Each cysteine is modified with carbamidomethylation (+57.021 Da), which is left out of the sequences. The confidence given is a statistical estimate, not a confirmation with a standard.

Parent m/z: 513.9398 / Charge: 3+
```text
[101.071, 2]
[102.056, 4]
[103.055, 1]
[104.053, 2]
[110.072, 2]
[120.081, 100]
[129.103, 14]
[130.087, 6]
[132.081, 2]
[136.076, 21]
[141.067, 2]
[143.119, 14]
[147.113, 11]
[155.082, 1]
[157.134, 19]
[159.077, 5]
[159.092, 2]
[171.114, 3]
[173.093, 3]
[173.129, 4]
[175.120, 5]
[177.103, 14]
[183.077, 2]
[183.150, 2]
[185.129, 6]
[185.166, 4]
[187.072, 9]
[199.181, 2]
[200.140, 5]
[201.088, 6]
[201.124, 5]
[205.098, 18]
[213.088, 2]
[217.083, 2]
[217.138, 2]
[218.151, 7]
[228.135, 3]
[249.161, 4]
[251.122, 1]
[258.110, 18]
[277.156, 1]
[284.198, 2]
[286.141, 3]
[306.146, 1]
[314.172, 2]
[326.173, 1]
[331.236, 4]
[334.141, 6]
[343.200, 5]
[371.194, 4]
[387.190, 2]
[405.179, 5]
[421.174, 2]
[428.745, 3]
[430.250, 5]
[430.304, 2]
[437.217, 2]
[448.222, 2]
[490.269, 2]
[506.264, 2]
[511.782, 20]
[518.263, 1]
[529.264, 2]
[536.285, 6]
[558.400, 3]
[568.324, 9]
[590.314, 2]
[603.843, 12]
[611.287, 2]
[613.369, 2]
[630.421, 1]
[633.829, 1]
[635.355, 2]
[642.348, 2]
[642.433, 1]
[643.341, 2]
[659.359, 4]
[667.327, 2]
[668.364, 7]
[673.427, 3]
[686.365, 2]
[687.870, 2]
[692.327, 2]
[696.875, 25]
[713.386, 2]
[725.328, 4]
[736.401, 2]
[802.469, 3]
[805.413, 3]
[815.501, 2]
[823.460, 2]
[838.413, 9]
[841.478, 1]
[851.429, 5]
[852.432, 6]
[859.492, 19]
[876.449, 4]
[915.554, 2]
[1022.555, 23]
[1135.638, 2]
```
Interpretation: FGEAIYGEDKVLAK
Confidence in the match: almost certain
PTMs: none | Calculated mass: 1538.7981 Da | Intensity explained: 76% | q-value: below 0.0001 | Neutral mass: 1538.798 Da
Identified fragments:
102.056,imm(E)
120.081,imm(F)
129.103,y1-H2O
130.087,y1-NH3
136.076,imm(Y)
147.113,y1
157.134,int(AI-CO)
159.077,int(GE-CO)
173.093,int(EA-CO)
177.103,a2
183.077,int(EA-H2O)
185.129,int(AI)
187.072,int(GE)
200.140,y2-H2O
201.088,int(EA)
201.124,y2-NH3
205.098,b2
218.151,y2
249.161,int(IY-CO)
258.110,int(GEA)
277.156,int(IY)
284.198,int(VLA)
306.146,a3
314.172,int(EAI)
331.236,y3
334.141,b3
343.200,int(DKV)
371.194,int(GEAI)
405.179,b4
430.250,y8++
430.304,y4
490.269,a5
511.782,y9++
518.263,b5
558.400,y5
568.324,y10++
603.843,y11++
659.359,y12-H2O++
668.364,y12++
673.427,y6
687.870,y13-H2O++
696.875,y13++
802.469,y7
841.478,y8-H2O
859.492,y8
1022.555,y9
1135.638,y10

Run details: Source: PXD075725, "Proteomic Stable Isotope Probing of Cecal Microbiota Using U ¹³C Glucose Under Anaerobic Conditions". Sample conditions: organism: mouse cecal microbiota; treatment: 100% U-13C glucose labelling; medium: deoxygenated M9 medium with 0.3 g/L sodium thioglycolate; setting: anaerobic incubation. Enzyme: trypsin. Precursors were fragmented using HCD; instrument: Orbitrap Fusion Lumos.